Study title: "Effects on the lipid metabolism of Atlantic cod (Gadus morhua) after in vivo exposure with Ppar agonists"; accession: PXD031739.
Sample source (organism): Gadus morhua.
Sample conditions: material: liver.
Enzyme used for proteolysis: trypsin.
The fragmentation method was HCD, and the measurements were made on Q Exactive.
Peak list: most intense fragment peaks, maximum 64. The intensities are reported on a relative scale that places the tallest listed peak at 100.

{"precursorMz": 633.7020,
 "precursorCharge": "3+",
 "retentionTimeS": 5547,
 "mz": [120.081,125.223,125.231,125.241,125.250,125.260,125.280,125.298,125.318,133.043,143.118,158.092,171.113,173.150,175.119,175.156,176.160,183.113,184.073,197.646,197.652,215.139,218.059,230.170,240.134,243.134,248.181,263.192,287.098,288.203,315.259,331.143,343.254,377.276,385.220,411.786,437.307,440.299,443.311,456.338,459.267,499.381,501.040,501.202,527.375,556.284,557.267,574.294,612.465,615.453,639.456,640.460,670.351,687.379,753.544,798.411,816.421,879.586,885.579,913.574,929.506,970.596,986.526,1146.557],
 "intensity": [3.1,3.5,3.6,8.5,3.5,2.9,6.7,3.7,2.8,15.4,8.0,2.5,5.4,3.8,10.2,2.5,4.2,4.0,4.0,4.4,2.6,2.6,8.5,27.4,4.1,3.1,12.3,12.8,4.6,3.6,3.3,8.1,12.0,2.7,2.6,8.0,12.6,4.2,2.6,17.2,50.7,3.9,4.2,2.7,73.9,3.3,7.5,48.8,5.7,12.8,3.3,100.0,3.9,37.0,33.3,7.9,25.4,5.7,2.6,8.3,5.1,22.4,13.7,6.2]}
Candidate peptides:
- [TMT6plex]-LLALLC[Carbamidomethyl]GLELN[Deamidated]GNLR, probability 0.99
Modifications: a TMT 6/10/11-plex tag on the N-terminus, carbamidomethylation on C6 and deamidation on N11
Formula: C81[13C]4H148N21[15N]O24S
Theoretical neutral mass: 1898.0862 Da
Error: -1.1 ppm
Bond coverage: 13 of 14
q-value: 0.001
Neutral mass: 1898.084 Da
Order not fixed by the main ion series: G12-N13
Fragment annotation: b4 (640.460), b3 (527.375), y4 (459.267), y5 (574.294), y6 (687.379), b5 (753.544), tag ion (230.170), y7 (816.421), b7 (970.596), b2 (456.338), immonium C(cam) (133.043), y9 (986.526), b1 (343.254), y1 (175.119), int C[Carbamidomethyl]G (218.059), b6 (913.574), int LC[Carbamidomethyl]G (331.143), int GL-CO (143.118), y7-H2O (798.411), y5-NH3 (557.267), y10 (1146.557), a4 (612.465), int GL (171.113), y8 (929.506), int N[Deamidated]GN (287.098), a3 (499.381), y6-NH3 (670.351), y2 (288.203), a1 (315.259), int LE (243.134), a6 (885.579), int LE-CO (215.139), y3-NH3 (385.220), y1-NH3 (158.092)